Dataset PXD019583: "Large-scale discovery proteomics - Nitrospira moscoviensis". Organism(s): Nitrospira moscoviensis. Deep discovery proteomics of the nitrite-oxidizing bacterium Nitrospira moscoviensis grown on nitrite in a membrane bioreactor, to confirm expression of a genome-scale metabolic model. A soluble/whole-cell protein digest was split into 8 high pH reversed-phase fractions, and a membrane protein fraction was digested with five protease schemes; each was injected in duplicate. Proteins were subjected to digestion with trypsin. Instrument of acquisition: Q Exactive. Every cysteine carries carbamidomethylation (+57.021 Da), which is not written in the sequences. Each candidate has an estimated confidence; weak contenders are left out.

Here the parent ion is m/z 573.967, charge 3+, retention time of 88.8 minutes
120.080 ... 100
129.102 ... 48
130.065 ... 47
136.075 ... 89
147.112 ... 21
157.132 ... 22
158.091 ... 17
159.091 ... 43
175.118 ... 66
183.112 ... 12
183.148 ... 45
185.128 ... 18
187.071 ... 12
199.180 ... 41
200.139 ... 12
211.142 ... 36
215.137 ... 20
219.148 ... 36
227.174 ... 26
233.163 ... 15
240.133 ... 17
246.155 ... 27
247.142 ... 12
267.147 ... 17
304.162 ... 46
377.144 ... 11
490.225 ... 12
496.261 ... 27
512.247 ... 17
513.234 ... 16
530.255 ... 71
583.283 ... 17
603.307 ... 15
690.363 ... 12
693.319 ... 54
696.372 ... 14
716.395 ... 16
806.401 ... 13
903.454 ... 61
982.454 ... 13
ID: ILFDNLTPLYPEER (99%)
Mods: none
Formula: C80H122N18O24
Monoisotopic mass: 1718.8879 Da
Intensity explained: 63%
Bond coverage: 9 of 13
Observed mass: 1718.879 Da
Interpreted peaks: immonium F at 120.080; immonium Y at 136.075; y4 at 530.255; y1 at 175.118; y7 at 903.454; y5 at 693.319; y2 at 304.162; internal PL-CO at 183.148; a2 at 199.180; internal PL at 211.142; b2 at 227.174; internal LT at 215.137; y4-H2O at 512.247; y1-NH3 at 158.091; b6 at 716.395; y4-NH3 at 513.234; b5 at 603.307; y6 at 806.401; internal LFDN at 490.225; internal FDN at 377.144